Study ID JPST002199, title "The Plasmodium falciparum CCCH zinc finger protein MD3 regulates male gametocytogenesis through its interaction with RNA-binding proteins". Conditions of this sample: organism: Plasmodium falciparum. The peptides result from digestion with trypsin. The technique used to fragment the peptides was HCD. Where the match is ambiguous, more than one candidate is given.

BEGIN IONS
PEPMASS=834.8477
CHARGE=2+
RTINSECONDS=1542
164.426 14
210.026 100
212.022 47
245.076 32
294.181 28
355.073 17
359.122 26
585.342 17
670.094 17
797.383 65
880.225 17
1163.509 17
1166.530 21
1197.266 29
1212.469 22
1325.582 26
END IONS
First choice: DENFDNHPENYFK
Est. probability: 0.99
Precursor mass error: -2.6 ppm; Intensity explained: 34%; Cleavages seen: 5 of 12; Precursor neutral mass: 1667.681 Da; Termini: one end was not made by the enzyme
Ion assignments:
797.383: y6
245.076: b2
294.181: y2
359.122: b3
1163.509: y9